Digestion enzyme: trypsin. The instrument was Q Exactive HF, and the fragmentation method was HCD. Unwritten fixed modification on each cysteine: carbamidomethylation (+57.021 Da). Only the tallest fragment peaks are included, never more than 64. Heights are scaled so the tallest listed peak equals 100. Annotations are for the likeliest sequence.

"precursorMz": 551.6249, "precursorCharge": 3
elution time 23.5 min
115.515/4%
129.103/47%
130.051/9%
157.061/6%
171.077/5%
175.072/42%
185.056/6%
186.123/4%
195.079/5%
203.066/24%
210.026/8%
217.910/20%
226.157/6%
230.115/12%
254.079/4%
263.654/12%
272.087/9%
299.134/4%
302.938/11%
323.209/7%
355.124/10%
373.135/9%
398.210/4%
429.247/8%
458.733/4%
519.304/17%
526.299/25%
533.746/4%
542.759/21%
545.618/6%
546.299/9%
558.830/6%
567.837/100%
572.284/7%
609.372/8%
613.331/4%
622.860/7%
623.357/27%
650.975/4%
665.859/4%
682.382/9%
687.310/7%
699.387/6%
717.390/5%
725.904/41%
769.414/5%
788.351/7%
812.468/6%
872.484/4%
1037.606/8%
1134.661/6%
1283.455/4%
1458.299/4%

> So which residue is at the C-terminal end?
Residue: lysine (K).

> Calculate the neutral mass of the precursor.
Using (m/z − 1.00728) × 3, the mass is 1651.853 Da.

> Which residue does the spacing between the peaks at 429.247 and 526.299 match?
Measured gap 97.052 versus residue mass 97.053: a match to proline (P).

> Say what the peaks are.
429.247: y5 | 526.299: y6 +P | 263.654: y6^2+ | 812.468: y9 +SAK | 1037.606: y11 +PK | 519.304: y11^2+ | 1134.661: y12 +P | 567.837: y12^2+ | 682.382: y14^2+ +TQ | 725.904: y15^2+ +S | 769.414: y16^2+ +S | 203.066: b2 +DS | 129.103: y1-H2O | 186.123: y2-H2O | 558.830: y12-H2O^2+ | 622.860: y13-H2O^2+ | 623.357: y13-NH3^2+ | 717.390: y15-NH3^2+ | 185.056: b2-H2O | 272.087: b3-H2O | 373.135: b4-H2O | 175.072: a2 | 545.618: precursor-H2O^3+ | 226.157: internal PK | 230.115: internal TQ | 323.209: internal PPK | 609.372: internal PPKSAK

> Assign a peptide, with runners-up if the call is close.
DSSTQPPKSAKPPAGGK, 99%

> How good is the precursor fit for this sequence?
Error in ppm: 0.0 (calculated m/z 551.6249).

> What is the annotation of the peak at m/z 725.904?
The peak at m/z 725.904 is the ion y15^2+, which here means the last 15 residues (STQPPKSAKPPAGGK), charge 2+.